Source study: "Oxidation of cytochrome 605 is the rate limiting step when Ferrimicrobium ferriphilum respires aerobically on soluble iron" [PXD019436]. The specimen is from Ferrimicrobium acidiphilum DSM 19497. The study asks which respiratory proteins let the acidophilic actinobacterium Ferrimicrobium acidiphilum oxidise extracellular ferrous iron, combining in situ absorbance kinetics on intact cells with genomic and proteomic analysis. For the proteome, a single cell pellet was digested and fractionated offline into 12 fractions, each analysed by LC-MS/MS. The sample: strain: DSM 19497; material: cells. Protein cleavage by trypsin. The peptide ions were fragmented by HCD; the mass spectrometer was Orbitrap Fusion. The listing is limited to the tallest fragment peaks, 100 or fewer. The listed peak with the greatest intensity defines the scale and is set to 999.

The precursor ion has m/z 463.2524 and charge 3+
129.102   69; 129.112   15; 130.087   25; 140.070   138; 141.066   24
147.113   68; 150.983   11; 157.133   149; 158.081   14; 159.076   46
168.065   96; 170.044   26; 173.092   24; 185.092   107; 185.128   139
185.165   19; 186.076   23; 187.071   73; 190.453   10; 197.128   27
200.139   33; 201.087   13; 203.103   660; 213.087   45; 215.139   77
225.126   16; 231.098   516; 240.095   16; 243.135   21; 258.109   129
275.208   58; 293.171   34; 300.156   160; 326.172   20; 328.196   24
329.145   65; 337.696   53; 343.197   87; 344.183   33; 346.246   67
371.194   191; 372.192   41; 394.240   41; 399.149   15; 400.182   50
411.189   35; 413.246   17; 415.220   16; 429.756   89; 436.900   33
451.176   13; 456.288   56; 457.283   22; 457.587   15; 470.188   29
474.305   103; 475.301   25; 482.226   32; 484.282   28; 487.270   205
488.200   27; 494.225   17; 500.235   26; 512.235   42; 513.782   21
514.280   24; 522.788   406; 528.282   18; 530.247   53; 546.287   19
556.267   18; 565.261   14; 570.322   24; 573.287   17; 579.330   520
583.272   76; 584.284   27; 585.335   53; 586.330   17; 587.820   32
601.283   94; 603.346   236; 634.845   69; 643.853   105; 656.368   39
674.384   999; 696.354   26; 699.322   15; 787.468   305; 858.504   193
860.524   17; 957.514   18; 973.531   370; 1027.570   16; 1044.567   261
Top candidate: TEIADAIAEQAKK, confident, 99%
Chemical formula: C59H102N16O22
Theoretical neutral mass: 1386.7355 Da
Precursor error: -0.1 ppm
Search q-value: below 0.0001
Protein: L-lysine--8-amino-7-oxononanoate transaminase (bioK2, A0A0D8FS89)
Order taken from the database: none
Peaks accounted for: 129.10 = y1-H2O | 130.09 = y1-NH3 | 147.11 = y1 | 157.13 = int IA-CO | 159.08 = int AD-CO | 173.09 = int AE-CO | 185.13 = int IA | 187.07 = int AD | 200.14 = int AK | 201.09 = int AE | 203.10 = a2 | 213.09 = b2-H2O | 215.14 = int EI-CO | 225.13 = int EI-H2O | 231.10 = b2 | 243.14 = int EI | 258.11 = int EQ | 275.21 = y2 | 293.17 = y5-H2O++ | 300.16 = int IAD | 326.17 = b3-H2O | 328.20 = int QAK | 329.15 = int AEQ | 337.70 = y6++ | 344.18 = b3 | 346.25 = y3 | 371.19 = int IADA | 394.24 = y7++ | 400.18 = int AEQA | 415.22 = b4 | 429.76 = y8++ | 474.31 = y4 | 487.27 = y9++ | 512.24 = b5-H2O | 513.78 = y10-H2O++ | 514.28 = y10-NH3++ | 522.79 = y10++ | 530.25 = b5 | 570.32 = y11-H2O++ | 573.29 = a6 | 579.33 = y11++ | 583.27 = b6-H2O | 585.34 = y5-H2O | 601.28 = b6 | 603.35 = y5 | 634.85 = y12-H2O++ | 643.85 = y12++ | 656.37 = y6-H2O | 674.38 = y6 | 696.35 = b7-H2O | 787.47 = y7 | 858.50 = y8 | 973.53 = y9 | 1044.57 = y10